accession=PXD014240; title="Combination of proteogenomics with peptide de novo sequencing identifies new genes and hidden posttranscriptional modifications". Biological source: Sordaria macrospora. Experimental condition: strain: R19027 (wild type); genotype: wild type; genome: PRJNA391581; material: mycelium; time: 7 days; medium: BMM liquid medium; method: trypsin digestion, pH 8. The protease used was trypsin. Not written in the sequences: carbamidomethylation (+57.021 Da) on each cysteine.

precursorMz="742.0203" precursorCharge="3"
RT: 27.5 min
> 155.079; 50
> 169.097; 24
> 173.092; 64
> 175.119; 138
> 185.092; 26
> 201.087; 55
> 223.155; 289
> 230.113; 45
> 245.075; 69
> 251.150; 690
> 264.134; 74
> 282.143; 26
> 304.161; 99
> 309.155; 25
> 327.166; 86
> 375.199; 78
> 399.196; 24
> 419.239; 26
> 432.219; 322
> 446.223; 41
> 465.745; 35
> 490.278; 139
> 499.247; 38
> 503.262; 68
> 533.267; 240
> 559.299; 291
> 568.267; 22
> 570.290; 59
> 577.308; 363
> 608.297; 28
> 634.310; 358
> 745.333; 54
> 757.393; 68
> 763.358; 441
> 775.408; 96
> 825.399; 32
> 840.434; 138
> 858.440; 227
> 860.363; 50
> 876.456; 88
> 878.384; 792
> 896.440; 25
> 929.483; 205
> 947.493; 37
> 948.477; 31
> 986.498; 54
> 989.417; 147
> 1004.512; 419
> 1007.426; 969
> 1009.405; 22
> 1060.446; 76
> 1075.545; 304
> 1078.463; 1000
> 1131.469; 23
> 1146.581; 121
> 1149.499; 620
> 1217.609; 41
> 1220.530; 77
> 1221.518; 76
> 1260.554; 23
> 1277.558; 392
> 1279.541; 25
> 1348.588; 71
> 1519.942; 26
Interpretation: HLPAASPTTAGAAAEDETTGAER
Confidence in the match: 99%
Explained intensity: 90%
Bonds covered: 19 of 22
Protein match: Beta-catenin-like protein 1 N-terminal domain-containing protein (SMACR_08676, A0A8S8ZMN8)
Residues: 468-490
Organism: Sordaria macrospora
Peak identities: 175.119 -> y1 | 304.161 -> y2 | 375.199 -> y3 | 432.219 -> y4 | 533.267 -> y5 | 634.310 -> y6 | 763.358 -> y7 | 878.384 -> y8 | 1007.426 -> y9 | 1078.463 -> y10 | 1149.499 -> y11 | 1220.530 -> y12 | 1277.558 -> y13 | 1348.588 -> y14 | 251.150 -> b2 | 419.239 -> b4 | 490.278 -> b5 | 577.308 -> b6 | 775.408 -> b8 | 876.456 -> b9 | 947.493 -> b10 | 1004.512 -> b11 | 1075.545 -> b12 | 1146.581 -> b13 | 989.417 -> y9-H2O | 1060.446 -> y10-H2O | 559.299 -> b6-H2O | 757.393 -> b8-H2O | 858.440 -> b9-H2O | 929.483 -> b10-H2O | 986.498 -> b11-H2O | 223.155 -> a2 | 169.097 -> int PA | 173.092 -> int TA | 185.092 -> int SP | 201.087 -> int AE | 230.113 -> int AAS | 245.075 -> int ED | 327.166 -> int PAAS | 499.247 -> int PTTAGA